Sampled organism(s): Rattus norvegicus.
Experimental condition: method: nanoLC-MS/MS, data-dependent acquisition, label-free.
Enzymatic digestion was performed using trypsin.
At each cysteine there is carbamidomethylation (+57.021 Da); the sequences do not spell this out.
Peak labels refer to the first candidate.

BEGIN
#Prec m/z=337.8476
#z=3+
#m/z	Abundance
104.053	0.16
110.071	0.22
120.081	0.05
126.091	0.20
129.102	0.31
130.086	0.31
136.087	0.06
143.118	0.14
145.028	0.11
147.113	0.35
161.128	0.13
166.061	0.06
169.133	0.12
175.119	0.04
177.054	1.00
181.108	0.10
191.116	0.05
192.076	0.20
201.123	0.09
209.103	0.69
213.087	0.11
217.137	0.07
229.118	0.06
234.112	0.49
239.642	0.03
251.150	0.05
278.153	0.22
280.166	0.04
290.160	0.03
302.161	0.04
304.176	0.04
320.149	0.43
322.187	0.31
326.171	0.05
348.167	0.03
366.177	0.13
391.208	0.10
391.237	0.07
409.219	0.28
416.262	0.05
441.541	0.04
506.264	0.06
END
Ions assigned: immonium M = 104.05, immonium H = 110.07, y1-H2O = 129.10, y1-NH3 = 130.09, y1 = 147.11, a2 = 181.11, internal-LS = 201.12, b2 = 209.10, internal-PD = 213.09, internal-DL = 229.12, internal-HL = 251.15, y2 = 278.15, y5^2 = 302.16, b3-H2O = 304.18, b3 = 322.19, internal-PDL = 326.17, b4-H2O = 391.21, y3 = 391.24, b4 = 409.22, prec^2 = 506.26
Top candidate: AHLSPDLMK
Reliability: secure, 99%
Modifications: none
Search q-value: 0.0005